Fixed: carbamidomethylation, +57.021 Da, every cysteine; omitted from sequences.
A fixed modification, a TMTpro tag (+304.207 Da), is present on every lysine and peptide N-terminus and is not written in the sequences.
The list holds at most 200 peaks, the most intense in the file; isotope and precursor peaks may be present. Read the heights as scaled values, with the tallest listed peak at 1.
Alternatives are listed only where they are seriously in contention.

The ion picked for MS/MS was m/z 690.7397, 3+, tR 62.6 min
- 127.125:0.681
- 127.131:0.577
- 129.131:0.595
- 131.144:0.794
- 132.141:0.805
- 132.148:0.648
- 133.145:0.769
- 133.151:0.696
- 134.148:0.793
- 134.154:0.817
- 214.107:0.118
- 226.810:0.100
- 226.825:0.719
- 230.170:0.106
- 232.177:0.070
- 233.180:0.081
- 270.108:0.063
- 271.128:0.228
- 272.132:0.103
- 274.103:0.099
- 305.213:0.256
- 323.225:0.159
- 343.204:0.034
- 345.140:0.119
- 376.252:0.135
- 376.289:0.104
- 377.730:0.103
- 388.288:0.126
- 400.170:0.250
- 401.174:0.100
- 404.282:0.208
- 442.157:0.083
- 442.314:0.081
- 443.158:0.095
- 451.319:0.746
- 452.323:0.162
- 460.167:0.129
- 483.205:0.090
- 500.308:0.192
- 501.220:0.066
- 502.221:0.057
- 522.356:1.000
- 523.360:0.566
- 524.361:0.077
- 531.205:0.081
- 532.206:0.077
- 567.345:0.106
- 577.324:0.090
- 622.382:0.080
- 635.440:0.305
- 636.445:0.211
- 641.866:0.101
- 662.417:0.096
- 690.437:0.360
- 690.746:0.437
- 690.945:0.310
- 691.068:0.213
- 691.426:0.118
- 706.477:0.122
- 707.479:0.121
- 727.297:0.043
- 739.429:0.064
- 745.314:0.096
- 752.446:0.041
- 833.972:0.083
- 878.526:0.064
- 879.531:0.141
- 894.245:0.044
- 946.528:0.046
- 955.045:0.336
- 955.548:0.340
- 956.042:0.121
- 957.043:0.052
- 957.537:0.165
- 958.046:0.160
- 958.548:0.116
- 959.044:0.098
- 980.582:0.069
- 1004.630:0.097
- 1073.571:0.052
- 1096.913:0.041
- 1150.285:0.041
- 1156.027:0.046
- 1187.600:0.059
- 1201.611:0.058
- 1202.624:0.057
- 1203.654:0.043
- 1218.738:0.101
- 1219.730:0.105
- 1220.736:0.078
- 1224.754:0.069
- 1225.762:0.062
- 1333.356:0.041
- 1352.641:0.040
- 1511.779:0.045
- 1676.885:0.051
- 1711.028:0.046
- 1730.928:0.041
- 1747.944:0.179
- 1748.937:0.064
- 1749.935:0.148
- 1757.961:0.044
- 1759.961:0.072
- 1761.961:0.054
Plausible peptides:
- VYATAFN[Deamidated]DKK | 90%
Modified residues: deamidation on N7
Molecular formula: C77[13C]21H155N15[15N]6O26
Theoretical neutral mass: 2069.1979 Da
Precursor mass error: -0.3 ppm
Intensity explained: 46%
Bonds covered: 6 of 9
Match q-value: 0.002
Source protein: Threonine--tRNA ligase (thrS, Q6MML0)
Residues: 226-235
Taxon: Bdellovibrio bacteriovorus
Assignments:
m/z 127.125: reporter
m/z 127.131: reporter
m/z 129.131: reporter
m/z 131.144: reporter
m/z 132.141: reporter
m/z 132.148: reporter
m/z 133.145: reporter
m/z 133.151: reporter
m/z 134.148: reporter
m/z 134.154: reporter
m/z 305.213: whole tag
m/z 376.289: a1
m/z 404.282: b1
m/z 442.314: y2(2+)
m/z 451.319: y1
m/z 452.323: y1 13C
m/z 567.345: b2
m/z 739.429: b4
m/z 833.972: y9(2+)
m/z 957.537: b6
m/z 958.548: b6 13C
m/z 1187.600: b8

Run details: Digestion: trypsin. Data were collected on Orbitrap Fusion Lumos.